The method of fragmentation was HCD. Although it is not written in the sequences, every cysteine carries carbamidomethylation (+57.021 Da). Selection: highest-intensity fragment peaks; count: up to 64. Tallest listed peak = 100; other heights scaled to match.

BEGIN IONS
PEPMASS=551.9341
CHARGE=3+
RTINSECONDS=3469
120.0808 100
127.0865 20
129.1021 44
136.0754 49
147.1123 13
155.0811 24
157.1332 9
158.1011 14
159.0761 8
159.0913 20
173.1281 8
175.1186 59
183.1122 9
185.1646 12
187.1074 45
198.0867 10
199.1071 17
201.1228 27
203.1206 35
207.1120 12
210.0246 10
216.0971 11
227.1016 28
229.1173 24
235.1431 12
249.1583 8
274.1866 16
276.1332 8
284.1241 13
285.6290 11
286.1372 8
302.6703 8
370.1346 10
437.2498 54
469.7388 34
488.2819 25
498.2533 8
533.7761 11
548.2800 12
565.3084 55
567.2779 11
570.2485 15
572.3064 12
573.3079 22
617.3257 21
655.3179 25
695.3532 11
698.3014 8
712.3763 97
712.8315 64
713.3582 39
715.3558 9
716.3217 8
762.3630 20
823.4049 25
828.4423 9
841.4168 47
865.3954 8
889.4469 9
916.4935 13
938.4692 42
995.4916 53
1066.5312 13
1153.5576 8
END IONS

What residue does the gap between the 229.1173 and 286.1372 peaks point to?
It works out to 57.0199, which fits glycine (G) (residue mass 57.0215).

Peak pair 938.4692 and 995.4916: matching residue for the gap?
The spacing comes out at 57.0224. That corresponds to glycine (G), residue mass 57.0215.

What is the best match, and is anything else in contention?
IDGSQSAGPEFQYVR
Assignment confidence: 0.99

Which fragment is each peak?
y(1) (175.1186); y(2) (274.1866); y(3) (437.2498); y(4) (565.3084); y(5) (712.3763); y(6) (841.4168); y(7) (938.4692); y(7)++ (469.7388); y(8) (995.4916); y(8)++ (498.2533); y(9) (1066.5312); y(10) (1153.5576); b(2) (229.1173); b(3) (286.1372); b(8) (716.3217); y(4)-NH3 (548.2800); y(5)-NH3 (695.3532); y(6)-H2O (823.4049); b(6)-H2O (570.2485); b(8)-H2O (698.3014); a(2) (201.1228); int(GP-CO) (127.0865); int(GP) (155.0811); int(SA) (159.0761); int(SQ-H2O) (198.0867); int(PE-CO) (199.1071); int(SQ) (216.0971); int(PE) (227.1016); int(FQ) (276.1332); int(GPE) (284.1241); imm(F) (120.0808); imm(Y) (136.0754)

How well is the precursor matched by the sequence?
Calculated m/z: 551.9338; error: +0.6 ppm.